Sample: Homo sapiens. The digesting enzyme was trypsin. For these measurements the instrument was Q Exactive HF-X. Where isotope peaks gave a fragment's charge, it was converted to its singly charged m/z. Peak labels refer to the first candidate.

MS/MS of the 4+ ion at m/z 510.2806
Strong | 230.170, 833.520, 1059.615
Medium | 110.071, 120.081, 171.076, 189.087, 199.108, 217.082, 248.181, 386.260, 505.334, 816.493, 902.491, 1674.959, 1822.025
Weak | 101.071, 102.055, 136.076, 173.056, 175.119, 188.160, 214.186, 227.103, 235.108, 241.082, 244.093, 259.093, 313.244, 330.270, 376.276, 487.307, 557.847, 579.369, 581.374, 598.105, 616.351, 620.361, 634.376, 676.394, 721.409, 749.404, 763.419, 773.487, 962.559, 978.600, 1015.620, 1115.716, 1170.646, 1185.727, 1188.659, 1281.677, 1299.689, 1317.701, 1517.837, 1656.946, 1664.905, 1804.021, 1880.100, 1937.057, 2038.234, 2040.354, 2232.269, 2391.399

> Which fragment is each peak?
175.119 -> y1 +R; 833.520 -> y5; 962.559 -> y6 +E; 1059.615 -> y7 +P; 1188.659 -> y8 +E; 1317.701 -> y9 +E; 1674.959 -> y10 +K(tmt); 1822.025 -> y11 +F; 1937.057 -> y12 +D; 217.082 -> b2 +TD; 721.409 -> b4 +FK(tmt); 816.493 -> y5-NH3; 1170.646 -> y8-H2O; 1299.689 -> y9-H2O; 1656.946 -> y10-H2O; 1804.021 -> y11-H2O; 189.087 -> a2; 199.108 -> int(EP-CO); 227.103 -> int(EP); 241.082 -> int(EE-H2O); 259.093 -> int(EE); 487.307 -> int(K(tmt)E); 505.334 -> int(FK(tmt)); 616.351 -> int(K(tmt)EE); 620.361 -> int(DFK(tmt)); 634.376 -> int(FK(tmt)E); 749.404 -> int(DFK(tmt)E); 763.419 -> int(FK(tmt)EE); 102.055 -> immonium E; 120.081 -> immonium F; 230.170 -> whole tag

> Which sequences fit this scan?
TDFK(tmt)EEPEPGFK(tmt)R
Est. probability: 99%
Also possible: none

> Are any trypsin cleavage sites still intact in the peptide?
missed=2; after K4 and K12.